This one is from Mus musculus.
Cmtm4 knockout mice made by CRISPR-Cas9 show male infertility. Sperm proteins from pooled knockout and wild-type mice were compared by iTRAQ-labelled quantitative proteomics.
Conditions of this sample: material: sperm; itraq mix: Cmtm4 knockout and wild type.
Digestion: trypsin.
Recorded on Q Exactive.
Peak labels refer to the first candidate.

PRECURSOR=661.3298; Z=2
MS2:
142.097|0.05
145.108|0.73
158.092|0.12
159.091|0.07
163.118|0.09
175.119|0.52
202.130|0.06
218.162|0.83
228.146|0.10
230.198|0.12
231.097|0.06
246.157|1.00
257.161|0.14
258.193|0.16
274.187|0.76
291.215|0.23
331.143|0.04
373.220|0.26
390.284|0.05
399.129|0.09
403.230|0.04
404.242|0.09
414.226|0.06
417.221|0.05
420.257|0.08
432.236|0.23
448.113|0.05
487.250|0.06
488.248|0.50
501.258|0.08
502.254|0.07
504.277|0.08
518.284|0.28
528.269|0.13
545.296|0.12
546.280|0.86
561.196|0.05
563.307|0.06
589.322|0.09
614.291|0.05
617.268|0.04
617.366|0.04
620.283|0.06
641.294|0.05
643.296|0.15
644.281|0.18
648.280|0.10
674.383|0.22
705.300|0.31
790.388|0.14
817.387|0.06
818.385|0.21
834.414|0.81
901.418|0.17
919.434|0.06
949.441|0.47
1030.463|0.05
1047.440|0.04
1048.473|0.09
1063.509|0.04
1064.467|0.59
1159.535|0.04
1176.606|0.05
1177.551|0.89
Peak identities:
y1+ +R 175.119
y2+ +V 274.187
y3+ +E 403.230
y4+ +T 504.277
y5+ +L 617.366
y6+ +G 674.383
y7+ +C(cam) 834.414
y8+ +D 949.441
y9+ +D 1064.467
b1+ +(itraq4)-L 258.193
b2+ +D 373.220
b3+ +D 488.248
b4+ +C(cam) 648.280
b5+ +G 705.300
b6+ +L 818.385
b7+ +T 919.434
b8+ +E 1048.473
y1-NH3+ 158.092
y2-NH3+ 257.161
y4-NH3+ 487.250
y7-NH3+ 817.387
y9-NH3+ 1047.440
b7-H2O+ 901.418
b8-H2O+ 1030.463
a1+ 230.198
a4+ 620.283
a6+ 790.388
int(TE) 231.097
int(C(cam)GL) 331.143
int(DDC(cam)G) 448.113
tag ion 145.108
Candidates, best first:
1. (itraq4)-LDDC(cam)GLTEVR - 99%
Monoisotopic mass: 1320.6466 Da; Intensity explained: 53%; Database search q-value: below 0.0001; Taxon: Mus musculus; Measured neutral mass: 1320.645 Da